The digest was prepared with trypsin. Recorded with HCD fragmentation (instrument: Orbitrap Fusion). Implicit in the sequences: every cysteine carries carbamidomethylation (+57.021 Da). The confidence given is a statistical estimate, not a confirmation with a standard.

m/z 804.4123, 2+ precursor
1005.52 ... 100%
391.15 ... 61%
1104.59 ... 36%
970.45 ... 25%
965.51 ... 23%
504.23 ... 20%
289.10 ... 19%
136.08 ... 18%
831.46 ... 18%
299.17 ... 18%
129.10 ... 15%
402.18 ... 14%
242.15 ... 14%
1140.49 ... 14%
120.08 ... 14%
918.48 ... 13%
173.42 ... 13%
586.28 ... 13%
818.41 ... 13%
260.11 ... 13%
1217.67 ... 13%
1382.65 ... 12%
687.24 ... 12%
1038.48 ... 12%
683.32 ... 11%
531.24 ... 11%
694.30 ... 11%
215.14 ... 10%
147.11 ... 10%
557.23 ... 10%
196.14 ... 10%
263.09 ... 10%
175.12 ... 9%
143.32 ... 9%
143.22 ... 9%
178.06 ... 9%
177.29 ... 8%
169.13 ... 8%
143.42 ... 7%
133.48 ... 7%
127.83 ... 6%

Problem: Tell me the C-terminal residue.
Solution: K = lysine.

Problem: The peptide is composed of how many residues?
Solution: Number of residues: 15.

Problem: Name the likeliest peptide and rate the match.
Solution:
- MMQLVSSGVENALTK: 0.99

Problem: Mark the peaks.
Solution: 147.11 -> y1 +K, 831.46 -> y8, 918.48 -> y9 +S, 1005.52 -> y10 +S, 1104.59 -> y11 +V, 1217.67 -> y12 +L, 263.09 -> b2 +MM, 391.15 -> b3 +Q, 504.23 -> b4 +L, 129.10 -> y1-H2O, 586.28 -> b5-NH3, 215.14 -> internal LT, 242.15 -> internal QL, 299.17 -> internal NAL

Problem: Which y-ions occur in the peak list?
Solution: y1, y8, y9, y10, y11 and y12.

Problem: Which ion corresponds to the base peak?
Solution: The peak at m/z 1005.52 belongs to y10, i.e. the last 10 residues (SSGVENALTK), charge 1+.

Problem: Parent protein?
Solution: Perilipin-2 (PLIN2, Q99541), residues 168 to 182.

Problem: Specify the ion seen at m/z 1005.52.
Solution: The annotation at m/z 1005.52 is y10, which stands for the last 10 residues (SSGVENALTK), charge 1+.